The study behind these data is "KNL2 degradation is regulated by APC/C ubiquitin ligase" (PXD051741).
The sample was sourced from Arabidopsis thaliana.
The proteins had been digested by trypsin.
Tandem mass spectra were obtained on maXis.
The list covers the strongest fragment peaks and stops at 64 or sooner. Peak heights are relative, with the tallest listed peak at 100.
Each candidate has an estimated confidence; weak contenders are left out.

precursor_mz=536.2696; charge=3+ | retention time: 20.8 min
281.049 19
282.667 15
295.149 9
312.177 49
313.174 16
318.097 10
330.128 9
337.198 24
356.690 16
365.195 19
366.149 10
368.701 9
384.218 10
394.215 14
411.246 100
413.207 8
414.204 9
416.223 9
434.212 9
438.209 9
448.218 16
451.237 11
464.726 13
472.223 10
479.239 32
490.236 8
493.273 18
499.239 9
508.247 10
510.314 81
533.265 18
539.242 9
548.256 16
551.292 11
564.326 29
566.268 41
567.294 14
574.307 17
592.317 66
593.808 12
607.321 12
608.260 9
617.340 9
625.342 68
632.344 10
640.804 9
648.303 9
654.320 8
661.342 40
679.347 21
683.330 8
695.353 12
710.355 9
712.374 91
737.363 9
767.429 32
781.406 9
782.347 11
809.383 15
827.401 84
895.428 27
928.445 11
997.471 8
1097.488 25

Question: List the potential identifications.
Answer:
1) IGGHGGLSTDSDVVHR (very high, 99%)

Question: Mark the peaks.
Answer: y2-NH3 = 295.15 | y2 = 312.18 | y5 2+ = 313.17 | a4 = 337.20 | y6 2+ = 356.69 | b4 = 365.20 | y3-NH3 = 394.22 | y3 = 411.25 | y7 2+ = 414.20 | b10 2+ = 448.22 | y8 2+ = 464.73 | b6 = 479.24 | y9-H2O 2+ = 499.24 | y9 2+ = 508.25 | y4 = 510.31 | a7 = 564.33 | b7-H2O = 574.31 | b7 = 592.32 | y5 = 625.34 | b8-H2O = 661.34 | b8 = 679.35 | y6-NH3 = 695.35 | y6 = 712.37 | y7-H2O = 809.38 | y7 = 827.40 | b10 = 895.43 | y8 = 928.45 | y9-H2O = 997.47 | b12 = 1097.49

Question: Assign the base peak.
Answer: For m/z 411.246, the assignment is y3: the last 3 residues (VHR), charge 1+.

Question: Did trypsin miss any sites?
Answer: No site was missed.